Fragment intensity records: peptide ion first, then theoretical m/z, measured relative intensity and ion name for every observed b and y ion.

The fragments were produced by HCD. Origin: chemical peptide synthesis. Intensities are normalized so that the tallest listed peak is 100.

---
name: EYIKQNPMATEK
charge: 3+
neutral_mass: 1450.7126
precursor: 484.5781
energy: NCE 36
ms2:
  147.113: 70  # y1
  276.155: 33  # y2
  290.144: 6  # y5(2+)
  338.670: 43  # y6(2+)
  377.203: 54  # y3
  448.240: 99  # y4
  523.769: 16  # y9(2+)
  579.281: 73  # y5
  662.351: 8  # b5
  676.333: 100  # y6
  776.394: 9  # b6
  790.376: 14  # y7
  918.435: 7  # y8

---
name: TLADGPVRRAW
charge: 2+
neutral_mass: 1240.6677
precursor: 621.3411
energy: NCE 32
ms2:
  205.097: 1  # y1
  215.139: 6  # b2
  421.243: 100  # y7(2+)
  432.235: 1  # y3
  478.757: 1  # y8(2+)
  483.778: 2  # b9(2+)
  514.275: 1  # y9(2+)
  519.296: 1  # b10(2+)
  841.479: 1  # y7

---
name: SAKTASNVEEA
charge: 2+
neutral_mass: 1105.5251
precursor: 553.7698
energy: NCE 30
ms2:
  159.076: 14  # b2
  219.098: 37  # y2
  287.171: 9  # b3
  330.669: 19  # b7(2+)
  348.140: 18  # y3
  380.203: 35  # b8(2+)
  388.219: 12  # b4
  444.725: 18  # b9(2+)
  447.209: 4  # y4
  459.256: 25  # b5
  509.246: 5  # b10(2+)
  546.288: 12  # b6
  660.331: 100  # b7
  759.400: 88  # b8
  888.442: 70  # b9
  948.463: 7  # y9
  1017.485: 4  # b10

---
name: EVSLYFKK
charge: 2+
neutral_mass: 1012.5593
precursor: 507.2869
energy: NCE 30
ms2:
  147.113: 15  # y1
  229.118: 16  # b2
  275.208: 24  # y2
  316.150: 4  # b3
  349.715: 5  # y5(2+)
  393.231: 25  # y6(2+)
  422.276: 33  # y3
  442.766: 5  # y7(2+)
  585.340: 65  # y4
  698.424: 18  # y5
  785.456: 100  # y6
  867.461: 3  # b7
  884.524: 3  # y7

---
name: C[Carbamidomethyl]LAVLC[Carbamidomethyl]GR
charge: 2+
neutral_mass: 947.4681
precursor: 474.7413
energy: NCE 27
ms2:
  175.119: 1  # y1
  232.140: 2  # y2
  274.122: 29  # b2
  345.159: 32  # b3
  392.171: 11  # y3
  444.228: 5  # b4
  505.255: 35  # y4
  604.324: 32  # y5
  675.361: 100  # y6
  788.445: 6  # y7

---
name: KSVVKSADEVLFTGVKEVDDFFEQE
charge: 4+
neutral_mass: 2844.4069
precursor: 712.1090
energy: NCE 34
ms2:
  148.060: 100  # y1
  216.134: 3  # b2
  276.119: 72  # y2
  315.203: 8  # b3
  405.162: 14  # y3
  408.235: 4  # b8(2+)
  414.271: 29  # b4
  472.756: 8  # b9(2+)
  522.290: 29  # b10(2+)
  542.366: 11  # b5
  552.230: 1  # y4
  578.832: 37  # b11(2+)
  606.672: 5  # b17(3+)
  639.695: 4  # b18(3+)
  652.366: 18  # b12(2+)
  678.037: 4  # b19(3+)
  700.435: 3  # b7
  702.890: 13  # b13(2+)
  716.379: 28  # b20(3+)
  731.401: 8  # b14(2+)
  780.935: 7  # b15(2+)
  815.462: 7  # b8
  844.411: 14  # y22(3+)
  844.983: 4  # b16(2+)
  909.504: 11  # b17(2+)
  944.505: 9  # b9
  959.038: 11  # b18(2+)
  1016.552: 8  # b19(2+)
  1043.573: 20  # b10
  1074.065: 89  # b20(2+)
  1147.599: 57  # b21(2+)
  1156.657: 13  # b11
  1221.134: 3  # b22(2+)
  1303.726: 4  # b12
  1404.773: 1  # b13

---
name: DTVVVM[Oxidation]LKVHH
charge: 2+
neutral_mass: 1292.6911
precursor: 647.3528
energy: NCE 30
ms2:
  156.077: 100  # y1
  217.082: 50  # b2
  316.150: 77  # b3
  415.219: 58  # b4
  440.247: 31  # y7(2+)
  489.781: 38  # y8(2+)
  520.299: 27  # y4
  539.315: 23  # y9(2+)
  780.419: 42  # y6
  879.487: 69  # y7
  978.555: 54  # y8
  1138.629: 35  # b10

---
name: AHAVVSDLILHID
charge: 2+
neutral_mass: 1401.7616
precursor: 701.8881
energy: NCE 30
ms2:
  209.103: 100  # b2
  280.140: 72  # b3
  379.209: 30  # b4
  384.188: 31  # y3
  478.277: 18  # b5
  497.272: 18  # y4
  565.309: 14  # b6
  578.827: 27  # b11(2+)
  635.369: 10  # b12(2+)
  666.370: 8  # y12(2+)
  793.420: 15  # b8
  906.504: 19  # b9
  925.499: 16  # y8
  1019.588: 10  # b10
  1024.567: 20  # y9
  1123.636: 23  # y10
  1194.673: 30  # y11

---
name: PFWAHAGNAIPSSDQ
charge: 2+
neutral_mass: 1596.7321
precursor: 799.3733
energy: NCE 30
ms2:
  147.076: 14  # y1
  245.128: 3  # b2
  262.103: 8  # y2
  349.135: 8  # y3
  431.208: 2  # b3
  436.167: 6  # y4
  441.206: 1  # b8(2+)
  476.725: 6  # b9(2+)
  502.245: 3  # b4
  533.220: 100  # y5
  639.304: 7  # b5
  646.304: 3  # y6
  710.341: 10  # b6
  767.362: 2  # b7
  881.405: 6  # b8
  952.442: 28  # b9
  1065.526: 43  # b10
  1451.670: 1  # b14

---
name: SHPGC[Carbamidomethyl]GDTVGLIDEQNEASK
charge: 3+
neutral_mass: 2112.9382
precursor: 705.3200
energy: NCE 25
ms2:
  147.113: 6  # y1
  225.098: 6  # b2
  234.145: 11  # y2
  305.182: 9  # y3
  406.653: 8  # b8(2+)
  434.225: 6  # y4
  484.698: 21  # b10(2+)
  517.243: 15  # y9(2+)
  541.240: 28  # b11(2+)
  548.267: 10  # y5
  573.786: 4  # y10(2+)
  597.782: 6  # b12(2+)
  655.296: 7  # b13(2+)
  676.326: 15  # y6
  711.252: 8  # b7
  805.369: 24  # y7
  812.299: 11  # b8
  905.389: 4  # b17(2+)
  911.368: 15  # b9
  920.396: 100  # y8
  945.431: 8  # y18(2+)
  968.389: 38  # b10
  1033.480: 39  # y9
  1081.473: 52  # b11
  1146.564: 5  # y10
  1194.557: 7  # b12
  1203.585: 15  # y11

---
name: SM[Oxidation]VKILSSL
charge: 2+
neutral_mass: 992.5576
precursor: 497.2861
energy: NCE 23
ms2:
  132.102: 66  # y1
  219.134: 100  # y2
  235.075: 65  # b2
  306.166: 41  # y3
  334.143: 23  # b3
  344.707: 3  # b6(2+)
  388.223: 8  # b7(2+)
  419.250: 8  # y4
  431.739: 25  # b8(2+)
  453.770: 8  # y8(2+)
  462.238: 6  # b4
  532.334: 5  # y5
  575.322: 20  # b5
  660.429: 39  # y6
  688.406: 75  # b6
  759.497: 86  # y7
  775.438: 71  # b7
  862.470: 60  # b8